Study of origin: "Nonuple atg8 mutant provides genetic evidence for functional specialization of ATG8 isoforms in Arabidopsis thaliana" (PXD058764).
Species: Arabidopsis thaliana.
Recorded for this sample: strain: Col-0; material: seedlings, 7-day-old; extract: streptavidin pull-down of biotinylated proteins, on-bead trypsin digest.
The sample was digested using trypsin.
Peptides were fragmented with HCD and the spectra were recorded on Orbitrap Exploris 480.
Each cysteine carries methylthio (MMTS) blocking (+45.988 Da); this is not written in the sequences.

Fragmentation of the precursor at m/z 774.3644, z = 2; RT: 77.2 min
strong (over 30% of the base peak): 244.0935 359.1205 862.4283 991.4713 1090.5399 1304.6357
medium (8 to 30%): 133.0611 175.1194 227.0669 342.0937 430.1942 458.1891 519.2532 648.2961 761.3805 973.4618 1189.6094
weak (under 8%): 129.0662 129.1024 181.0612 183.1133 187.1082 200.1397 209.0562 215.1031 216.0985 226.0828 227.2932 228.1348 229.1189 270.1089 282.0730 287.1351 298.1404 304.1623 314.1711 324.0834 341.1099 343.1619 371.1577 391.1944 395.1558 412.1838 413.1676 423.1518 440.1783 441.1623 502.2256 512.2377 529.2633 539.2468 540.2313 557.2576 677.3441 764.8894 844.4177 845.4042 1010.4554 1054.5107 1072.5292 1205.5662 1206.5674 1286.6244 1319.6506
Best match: DQDVVETLEQSER
Conf.: 99%
PTMs: none | Theoretical neutral mass: 1546.7111 Da | Bonds covered: 11 of 12 | Neutral mass: 1546.714 Da
Marked peaks: 175.1194 (y1 +R), 304.1623 (y2 +E), 391.1944 (y3 +S), 519.2532 (y4 +Q), 648.2961 (y5 +E), 761.3805 (y6 +L), 862.4283 (y7 +T), 991.4713 (y8 +E), 1090.5399 (y9 +V), 1189.6094 (y10 +V), 1304.6357 (y11 +D), 244.0935 (b2 +DQ), 359.1205 (b3 +D), 458.1891 (b4 +V), 557.2576 (b5 +V), 287.1351 (y2-NH3), 502.2256 (y4-NH3), 844.4177 (y7-H2O), 845.4042 (y7-NH3), 973.4618 (y8-H2O), 1072.5292 (y9-H2O), 1286.6244 (y11-H2O), 226.0828 (b2-H2O), 227.0669 (b2-NH3), 341.1099 (b3-H2O), 342.0937 (b3-NH3), 440.1783 (b4-H2O), 441.1623 (b4-NH3), 539.2468 (b5-H2O), 540.2313 (b5-NH3), 216.0985 (a2), 430.1942 (a4), 529.2633 (a5), 187.1082 (internal DV-CO), 215.1031 (internal DV), 229.1189 (internal VE), 314.1711 (internal DVV), 343.1619 (internal QDV)